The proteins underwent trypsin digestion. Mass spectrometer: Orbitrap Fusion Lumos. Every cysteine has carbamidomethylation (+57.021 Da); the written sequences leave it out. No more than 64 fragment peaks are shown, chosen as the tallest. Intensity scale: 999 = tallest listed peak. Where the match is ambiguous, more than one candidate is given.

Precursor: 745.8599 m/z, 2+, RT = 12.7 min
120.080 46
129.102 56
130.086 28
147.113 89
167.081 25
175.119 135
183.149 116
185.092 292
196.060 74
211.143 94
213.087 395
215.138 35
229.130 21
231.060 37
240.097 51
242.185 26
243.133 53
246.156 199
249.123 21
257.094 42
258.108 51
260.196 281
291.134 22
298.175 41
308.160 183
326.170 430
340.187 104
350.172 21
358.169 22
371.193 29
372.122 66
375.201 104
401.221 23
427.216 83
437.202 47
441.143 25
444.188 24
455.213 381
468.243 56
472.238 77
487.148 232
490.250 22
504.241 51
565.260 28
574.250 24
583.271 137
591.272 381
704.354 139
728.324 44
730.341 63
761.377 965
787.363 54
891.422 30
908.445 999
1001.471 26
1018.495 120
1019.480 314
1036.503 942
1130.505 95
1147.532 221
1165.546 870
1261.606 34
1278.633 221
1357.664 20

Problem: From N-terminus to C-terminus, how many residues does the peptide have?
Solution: Peptide length = 13 residues.

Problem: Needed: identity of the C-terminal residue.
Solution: Residue: arginine (R).

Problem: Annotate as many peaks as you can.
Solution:
mz,ion
175.119,y(1)+
246.156,y(2)+
375.201,y(3)+
504.241,y(4)+
591.272,y(5)+
704.354,y(6)+
761.377,y(7)+
908.445,y(8)+
1036.503,y(9)+
1165.546,y(10)+
1278.633,y(11)+
213.087,b(2)+
326.170,b(3)+
455.213,b(4)+
583.271,b(5)+
730.341,b(6)+
787.363,b(7)+
229.130,y(2)-NH3+
358.169,y(3)-NH3+
574.250,y(5)-NH3+
891.422,y(8)-NH3+
1018.495,y(9)-H2O+
1019.480,y(9)-NH3+
1147.532,y(10)-H2O+
1261.606,y(11)-NH3+
1357.664,y(12)-H2O+
308.160,b(3)-H2O+
437.202,b(4)-H2O+
565.260,b(5)-H2O+
185.092,a(2)+
298.175,a(3)+
427.216,a(4)+
183.149,internal PL-CO
211.143,internal PL
215.138,internal LE-CO
240.097,internal EQ-H2O
243.133,internal LE
258.108,internal EQ
340.187,internal PLE
371.193,internal LEQ
468.243,internal PLEQ
120.080,Imm-F

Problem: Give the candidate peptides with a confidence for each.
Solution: DPLEQFGISEEAR [99%]

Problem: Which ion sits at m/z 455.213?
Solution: You are looking at b(4)+ at m/z 455.213, which corresponds to the first 4 residues (DPLE), charge 1+.

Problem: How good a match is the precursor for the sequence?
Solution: Calculated m/z: 745.8597; error: +0.2 ppm.

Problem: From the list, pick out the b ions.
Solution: b2, b3, b4, b5, b6 and b7.